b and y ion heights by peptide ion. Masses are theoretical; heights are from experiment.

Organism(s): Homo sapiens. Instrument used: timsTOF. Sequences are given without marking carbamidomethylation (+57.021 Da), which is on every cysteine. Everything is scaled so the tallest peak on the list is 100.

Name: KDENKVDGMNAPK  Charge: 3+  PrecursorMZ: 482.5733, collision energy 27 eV
-----
373.172:100 (b3)
416.205:66 (y8++)
244.166:63 (y2)
831.403:52 (y8)
315.203:43 (y3)
601.795:36 (y11++)
659.309:34 (y12++)
732.334:34 (y7)
615.310:18 (b5)
617.308:6 (y6)
-----

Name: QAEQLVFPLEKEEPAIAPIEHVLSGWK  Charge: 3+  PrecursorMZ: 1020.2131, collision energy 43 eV
-----
1165.636:100 (y10)
1122.107:76 (y20++)
669.357:75 (b6)
855.441:66 (b15++)
1195.641:62 (y21++)
570.288:52 (b5)
1245.176:42 (y22++)
-----

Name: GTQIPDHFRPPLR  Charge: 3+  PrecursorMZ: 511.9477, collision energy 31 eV
-----
567.812:100 (y9++)
461.772:96 (y7++)
624.354:75 (y10++)
482.309:50 (y4)
393.243:49 (y6++)
288.203:41 (y2)
680.362:39 (b12++)
519.286:35 (y8++)
688.383:33 (y11++)
1134.617:26 (y9)
922.537:23 (y7)
785.478:22 (y6)
400.219:18 (b4)
-----

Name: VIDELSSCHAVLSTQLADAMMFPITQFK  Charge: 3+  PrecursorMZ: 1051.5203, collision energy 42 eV
-----
733.424:100 (y6)
970.475:73 (b18++)
1071.514:70 (b20++)
1324.657:69 (b12)
606.290:68 (b11++)
662.832:68 (b12++)
912.962:61 (b17++)
756.872:60 (b14++)
1137.034:52 (b21++)
570.313:47 (b5)
820.901:44 (b15++)
1005.994:39 (b19++)
871.436:38 (y15++)
1211.573:38 (b11)
294.181:36 (y2)
880.493:32 (y7)
1512.759:32 (y13)
1213.611:28 (y10)
1512.736:22 (b14)
1011.533:19 (y8)
1328.638:18 (y11)
523.287:17 (y4)
1399.675:15 (y12)
457.229:7 (b4)
1142.574:7 (y9)
914.952:6 (y16++)
-----

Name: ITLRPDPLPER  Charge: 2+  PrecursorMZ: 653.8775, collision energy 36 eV
-----
611.351:100 (y5)
696.404:83 (b6)
823.431:39 (y7)
1003.594:34 (b9)
401.214:23 (y3)
484.324:23 (b4)
1132.636:19 (b10)
906.541:18 (b8)
-----

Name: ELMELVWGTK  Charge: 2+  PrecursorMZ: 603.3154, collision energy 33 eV
-----
305.182:100 (y3)
715.370:84 (b6)
832.456:83 (y7)
590.330:69 (y5)
963.497:55 (y8)
491.261:45 (y4)
703.414:44 (y6)
374.174:43 (b3)
-----

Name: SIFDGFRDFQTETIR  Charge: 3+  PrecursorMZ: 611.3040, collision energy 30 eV
-----
619.341:100 (y5)
685.347:93 (y11++)
667.309:92 (b6)
816.394:89 (y13++)
742.860:81 (y12++)
288.203:68 (y2)
-----

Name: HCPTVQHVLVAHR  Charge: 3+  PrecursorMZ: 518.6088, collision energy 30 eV
-----
298.097:100 (b2)
628.865:80 (y11++)
312.178:65 (y2)
595.367:65 (y5)
416.251:54 (y7++)
831.495:43 (y7)
383.215:37 (y3)
482.283:30 (y4)
860.383:24 (b7)
723.324:21 (b6)
595.266:17 (b5)
694.436:15 (y6)
-----

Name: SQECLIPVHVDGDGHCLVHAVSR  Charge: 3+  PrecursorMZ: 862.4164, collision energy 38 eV
-----
927.955:100 (y17++)
829.894:90 (y15++)
927.460:57 (b8)
1162.549:55 (b21++)
1121.054:52 (y20++)
345.140:47 (b3)
618.255:44 (b5)
941.499:44 (y8)
569.315:43 (y5)
828.392:33 (b7)
731.339:26 (b6)
1185.576:23 (y21++)
754.346:20 (b14++)
1041.039:18 (y19++)
1307.627:7 (y12)
-----

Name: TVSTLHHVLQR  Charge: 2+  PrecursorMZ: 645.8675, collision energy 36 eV
-----
652.389:100 (y5)
515.330:57 (y4)
416.262:32 (y3)
789.448:30 (y6)
875.473:24 (b8)
776.405:22 (b7)
1090.612:19 (y9)
201.123:18 (b2)
1116.616:17 (b10)
502.287:16 (b5)
1003.580:15 (y8)
639.346:12 (b6)
902.532:12 (y7)
1189.680:10 (y10)
389.203:9 (b4)
988.557:8 (b9)
-----

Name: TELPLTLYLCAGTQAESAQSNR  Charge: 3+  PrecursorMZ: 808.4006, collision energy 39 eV
-----
791.364:100 (y7)
1275.665:100 (b11)
1040.510:92 (y19++)
690.302:87 (y13++)
655.366:85 (b6)
575.290:83 (y5)
554.318:73 (b5)
344.182:72 (b3)
441.234:65 (b4)
662.322:61 (y6)
396.186:59 (y7++)
1148.529:57 (y11)
1091.508:53 (y10)
376.194:51 (y3)
1204.628:50 (b10)
862.401:48 (y8)
990.460:48 (y9)
768.450:38 (b7)
931.513:34 (b8)
1219.566:34 (y12)
1655.744:31 (y15)
1044.598:25 (b9)
504.252:24 (y4)
-----

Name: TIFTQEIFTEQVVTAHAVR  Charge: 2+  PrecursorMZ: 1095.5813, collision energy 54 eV
-----
654.368:100 (y6)
591.314:95 (b5)
482.283:92 (y4)
345.224:85 (y3)
362.207:68 (b3)
753.437:68 (y7)
1210.654:56 (y11)
1357.722:50 (y12)
980.564:43 (y9)
1338.658:33 (b11)
833.440:25 (b7)
553.320:24 (y5)
720.356:23 (b6)
1109.606:23 (y10)
463.255:18 (b4)
852.505:18 (y8)
980.509:9 (b8)
-----

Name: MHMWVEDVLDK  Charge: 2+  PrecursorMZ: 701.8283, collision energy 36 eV
-----
269.107:100 (b2)
718.362:70 (y6)
262.140:63 (y2)
586.227:60 (b4)
589.319:55 (y5)
474.292:50 (y4)
400.147:43 (b3)
817.430:34 (y7)
1134.550:33 (y9)
1028.433:31 (b8)
929.364:30 (b7)
375.224:30 (y3)
814.337:29 (b6)
1003.509:24 (y8)
-----